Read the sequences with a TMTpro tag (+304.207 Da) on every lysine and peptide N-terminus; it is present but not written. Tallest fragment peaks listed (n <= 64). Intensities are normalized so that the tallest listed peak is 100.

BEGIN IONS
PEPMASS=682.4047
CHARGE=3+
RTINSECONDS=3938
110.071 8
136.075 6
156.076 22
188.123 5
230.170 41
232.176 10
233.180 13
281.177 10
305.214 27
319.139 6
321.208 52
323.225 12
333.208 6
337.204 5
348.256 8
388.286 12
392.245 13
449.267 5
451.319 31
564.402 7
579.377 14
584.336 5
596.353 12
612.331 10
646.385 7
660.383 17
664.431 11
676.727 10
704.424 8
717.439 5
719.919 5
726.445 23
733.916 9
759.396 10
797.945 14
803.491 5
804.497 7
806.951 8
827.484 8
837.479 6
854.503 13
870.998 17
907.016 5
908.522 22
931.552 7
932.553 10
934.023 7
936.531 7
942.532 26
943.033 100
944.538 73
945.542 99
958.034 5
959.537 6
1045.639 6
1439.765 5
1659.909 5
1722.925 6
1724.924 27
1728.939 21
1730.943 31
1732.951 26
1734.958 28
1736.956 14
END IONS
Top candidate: SGYFKQFQK
Probability correct: 0.99
Mods: only the fixed ones
Calculated mass: 2044.1927 Da
Precursor mass error: -0.2 ppm
Matched intensity: 23%
Cleavages seen: 8 of 8
Protein: Protein PRRC2C (PRRC2C, Q9Y520)
Location: 661-669
Species: Homo sapiens
Neutral mass: 2044.192 Da
Residues whose order the peaks leave open: none
Assigned peaks: y(1) = 451.319, cleaved tag = 305.214, y(3) = 726.445, b(6)(2+) = 660.383, b(8)(2+) = 797.945, y(2) = 579.377, b(1) = 392.245, y(4) = 854.503, b(5)(2+) = 596.353, b(4) = 759.396, precursor-17(3+) = 676.727, b(3) = 612.331, b(7)(2+) = 733.916, y(8)(2+) = 827.484, immonium Y = 136.075, y(4)-17 = 837.479, b(2) = 449.267, a(3) = 584.336, y(6)(2+) = 717.439

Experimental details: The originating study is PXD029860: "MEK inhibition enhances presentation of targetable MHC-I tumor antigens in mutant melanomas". The sample under study is from Homo sapiens. The sample: strain: SK-MEL-28; material: melanoma cells. The peptides come from proteins digested with trypsin. Data were collected with HCD fragmentation on Orbitrap Exploris 480.